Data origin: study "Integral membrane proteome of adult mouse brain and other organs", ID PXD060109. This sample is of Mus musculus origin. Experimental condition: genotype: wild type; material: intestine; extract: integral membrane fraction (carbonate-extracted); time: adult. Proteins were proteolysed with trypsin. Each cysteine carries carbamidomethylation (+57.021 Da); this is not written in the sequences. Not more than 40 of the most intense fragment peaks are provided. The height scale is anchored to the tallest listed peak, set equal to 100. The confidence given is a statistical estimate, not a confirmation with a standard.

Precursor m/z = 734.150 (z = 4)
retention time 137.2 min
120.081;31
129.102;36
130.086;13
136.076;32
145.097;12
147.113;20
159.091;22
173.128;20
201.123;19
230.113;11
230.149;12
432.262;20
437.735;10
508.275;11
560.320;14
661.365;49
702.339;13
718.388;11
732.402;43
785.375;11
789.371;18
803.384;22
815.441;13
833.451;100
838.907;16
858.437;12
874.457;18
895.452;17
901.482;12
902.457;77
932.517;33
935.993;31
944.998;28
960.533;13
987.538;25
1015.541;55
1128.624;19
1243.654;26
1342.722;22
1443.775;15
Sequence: TSDRLETVILDVTKTESIVTATQWVK
Match confidence: 99%
Modified residues: none
Elemental formula: C129H217N33O44
Bonds covered: 17 of 25
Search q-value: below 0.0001
Observed mass: 2932.571 Da
Order not fixed by the main ion series: T1-E6, K14-E16, W24-V25
Peak identities:
129.102: y1-H2O
130.086: y1-NH3
147.113: y1
159.091: immonium W
173.128: internal-TV-CO
201.123: internal-TV
230.113: internal-TQ
230.149: internal-TK
432.262: y3
508.275: b9^2
560.320: y4
661.365: y5
702.339: b6
732.402: y6
785.375: b7-H2O
803.384: b7
815.441: y7-H2O
833.451: y7
874.457: a8
901.482: b16^2
902.457: b8
932.517: y8
935.993: b17-H2O^2
944.998: b17^2
1015.541: b9
1128.624: b10
1243.654: b11
1342.722: b12
1443.775: b13